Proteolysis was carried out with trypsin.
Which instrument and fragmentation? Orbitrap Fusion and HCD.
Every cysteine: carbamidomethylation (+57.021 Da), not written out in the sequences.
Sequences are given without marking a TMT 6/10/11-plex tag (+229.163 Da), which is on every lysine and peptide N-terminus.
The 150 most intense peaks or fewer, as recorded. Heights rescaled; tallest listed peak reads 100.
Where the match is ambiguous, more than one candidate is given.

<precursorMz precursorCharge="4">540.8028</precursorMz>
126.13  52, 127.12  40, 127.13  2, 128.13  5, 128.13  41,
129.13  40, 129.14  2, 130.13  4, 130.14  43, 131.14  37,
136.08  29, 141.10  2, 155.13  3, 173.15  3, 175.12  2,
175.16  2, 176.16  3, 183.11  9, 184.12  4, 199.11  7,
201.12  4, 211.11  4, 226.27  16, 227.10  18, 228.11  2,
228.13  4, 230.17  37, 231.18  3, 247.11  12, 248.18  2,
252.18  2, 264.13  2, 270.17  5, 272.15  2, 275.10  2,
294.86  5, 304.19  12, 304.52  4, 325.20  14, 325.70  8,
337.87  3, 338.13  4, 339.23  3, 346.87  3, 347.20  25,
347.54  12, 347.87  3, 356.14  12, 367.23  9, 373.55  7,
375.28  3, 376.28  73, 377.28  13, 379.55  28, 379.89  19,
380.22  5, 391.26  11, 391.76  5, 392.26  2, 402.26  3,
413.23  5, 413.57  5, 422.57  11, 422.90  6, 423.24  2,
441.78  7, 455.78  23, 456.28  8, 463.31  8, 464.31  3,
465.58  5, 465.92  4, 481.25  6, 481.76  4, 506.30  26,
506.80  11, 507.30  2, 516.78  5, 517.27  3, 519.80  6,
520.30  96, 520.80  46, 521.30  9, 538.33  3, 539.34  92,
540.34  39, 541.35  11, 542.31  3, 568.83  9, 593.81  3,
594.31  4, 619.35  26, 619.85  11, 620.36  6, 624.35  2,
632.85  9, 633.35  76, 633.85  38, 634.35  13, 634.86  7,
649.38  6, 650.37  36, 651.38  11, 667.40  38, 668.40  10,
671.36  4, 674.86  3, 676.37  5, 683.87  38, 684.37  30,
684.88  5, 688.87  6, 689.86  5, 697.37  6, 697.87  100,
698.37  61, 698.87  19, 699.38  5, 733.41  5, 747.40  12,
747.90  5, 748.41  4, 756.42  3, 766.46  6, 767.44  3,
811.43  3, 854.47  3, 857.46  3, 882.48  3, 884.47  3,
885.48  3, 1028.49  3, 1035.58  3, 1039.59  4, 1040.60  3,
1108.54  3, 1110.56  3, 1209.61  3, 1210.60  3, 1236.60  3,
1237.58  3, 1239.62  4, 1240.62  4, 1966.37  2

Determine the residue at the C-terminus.
Lysine, symbol K.

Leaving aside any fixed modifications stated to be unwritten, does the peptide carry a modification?
Negative.

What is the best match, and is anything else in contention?
* HGKEEPEEVQYK [secure]

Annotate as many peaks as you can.
376.28  y1
270.17  y2++
667.40  y3
766.46  y4
367.23  b1
391.26  b3++
455.78  b4++
304.19  b4+++
1039.59  b5
520.30  b5++
347.20  b5+++
568.83  b6++
379.55  b6+++
633.35  b7++
422.57  b7+++
697.87  b8++
465.58  b8+++
747.40  b9++
811.43  b10++
650.37  y3-NH3
624.35  b7-H2O++
688.87  b8-H2O++
339.23  a1
199.11  internal-EP-CO
227.10  internal-EP
228.13  internal-VQ
338.13  internal-EEP-H2O
356.14  internal-EEP
136.08  immonium Y
230.17  whole tag
126.13  tag reporter
127.12  tag reporter
127.13  tag reporter
128.13  tag reporter
128.13  tag reporter
129.13  tag reporter
129.14  tag reporter
130.13  tag reporter
130.14  tag reporter
131.14  tag reporter
228.11  internal-EP isotope
231.18  whole tag isotope
304.52  b4+++ isotope
347.54  b5+++ isotope
347.87  b5+++ 2nd isotope
377.28  y1 isotope
379.89  b6+++ isotope
380.22  b6+++ 2nd isotope
391.76  b3++ isotope
392.26  b3++ 2nd isotope
422.90  b7+++ isotope
423.24  b7+++ 2nd isotope
456.28  b4++ isotope
465.92  b8+++ isotope
520.80  b5++ isotope
521.30  b5++ 2nd isotope
633.85  b7++ isotope
634.35  b7++ 2nd isotope
651.38  y3-NH3 isotope
668.40  y3 isotope
698.37  b8++ isotope
698.87  b8++ 2nd isotope
747.90  b9++ isotope
748.41  b9++ 2nd isotope
1040.60  b5 isotope